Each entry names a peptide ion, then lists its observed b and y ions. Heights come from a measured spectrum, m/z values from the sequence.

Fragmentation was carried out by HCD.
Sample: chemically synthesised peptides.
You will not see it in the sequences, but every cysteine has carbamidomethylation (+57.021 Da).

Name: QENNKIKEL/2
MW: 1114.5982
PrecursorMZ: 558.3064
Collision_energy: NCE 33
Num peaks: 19
132.102 368 y1
258.108 298 b2
261.145 228 y2
372.151 53 b3
372.734 53 y6^2
389.239 999 y3
428.238 35 b7^2
429.756 70 y7^2
486.194 88 b4
492.759 579 b8^2
494.277 70 y8^2
502.324 280 y4
614.289 105 b5
630.419 263 y5
727.373 438 b6
744.461 158 y6
855.468 70 b7
858.504 421 y7
987.547 158 y8

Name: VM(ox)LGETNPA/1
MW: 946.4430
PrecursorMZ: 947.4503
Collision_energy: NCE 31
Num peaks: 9
187.108 709 y2
247.111 999 b2
301.151 160 y3
360.195 480 b3
417.217 290 b4
546.259 370 b5
647.307 240 b6
701.346 80 y7
761.350 360 b7

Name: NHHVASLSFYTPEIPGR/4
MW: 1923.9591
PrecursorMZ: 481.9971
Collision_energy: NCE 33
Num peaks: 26
165.100 80 y3^2
175.119 190 y1
232.140 50 y2
244.622 30 b4^2
252.109 140 b2
280.140 40 b5^2
323.656 60 b6^2
329.193 839 y3
334.690 450 y6^2
380.198 80 b7^2
385.214 10 y7^2
389.168 210 b3
423.714 220 b8^2
442.277 509 y4
488.236 280 b4
497.249 70 b9^2
559.274 130 b5
571.320 330 y5
629.304 70 b11^2
646.306 90 b6
668.373 999 y6
759.390 80 b7
769.420 70 y7
846.422 170 b8
847.420 70 b15^2
993.490 80 b9

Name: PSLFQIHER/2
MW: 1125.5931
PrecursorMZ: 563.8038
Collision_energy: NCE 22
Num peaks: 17
175.119 159 y1
185.092 295 b2
298.176 431 b3
304.162 159 y2
441.220 454 y3
445.245 227 b4
471.761 749 y7^2
515.277 863 y8^2
554.305 454 y4
573.303 136 b5
682.363 659 y5
686.387 136 b6
823.446 91 b7
829.432 999 y6
942.516 613 y7
952.489 136 b8
1029.548 431 y8